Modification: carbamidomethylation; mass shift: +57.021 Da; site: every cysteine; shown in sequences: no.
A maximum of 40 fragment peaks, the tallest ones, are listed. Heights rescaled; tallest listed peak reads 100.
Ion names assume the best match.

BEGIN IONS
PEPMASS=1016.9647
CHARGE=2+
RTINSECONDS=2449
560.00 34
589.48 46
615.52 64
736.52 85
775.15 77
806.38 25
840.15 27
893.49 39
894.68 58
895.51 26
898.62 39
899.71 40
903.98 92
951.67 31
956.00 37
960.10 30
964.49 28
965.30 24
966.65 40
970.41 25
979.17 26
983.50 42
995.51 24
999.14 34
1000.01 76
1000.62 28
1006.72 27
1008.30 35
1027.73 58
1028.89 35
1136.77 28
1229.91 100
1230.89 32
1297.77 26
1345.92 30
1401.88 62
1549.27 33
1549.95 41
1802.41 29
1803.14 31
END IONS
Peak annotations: 589.48: y5 | 736.52: y6 +F | 899.71: y7 +Y | 1027.73: y8 +K | 1229.91: y10 +SD | 1401.88: y12 +GD | 775.15: y13^2 +F | 960.10: y16^2 +LQE | 1006.72: b9 | 1297.77: b11 +KY | 615.52: b5-NH3 or y10^2 | 1008.30: precursor-H2O^2 | 1028.89: y8 13C | 1230.89: y10 13C
Proposed sequence: NLQEFGDSDKYFIEDGR
Estimated confidence: near certain
Precursor mass error: -1.3 ppm | Bonds covered: 8 of 16 | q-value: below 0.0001 | From protein: Neural cell adhesion molecule L1 (L1CAM, A0A8P0TCY1) | Position in protein: 734-750 | Taxon: Canis lupus | Order not fixed by the main ion series: L2-E4, G6-D7, S8-D9, I13-R17

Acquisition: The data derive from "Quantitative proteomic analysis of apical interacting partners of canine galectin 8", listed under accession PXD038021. Derived from Canis lupus familiaris. Sample details: treatment: GST-galectin 8 pull-down; extract: apical biotinylation and two-step affinity purification. The proteins were cleaved with trypsin. The instrument in this experiment was LTQ Orbitrap Elite; ions were fragmented by CID. MS2 resolution: low (0.5 m/z tolerance).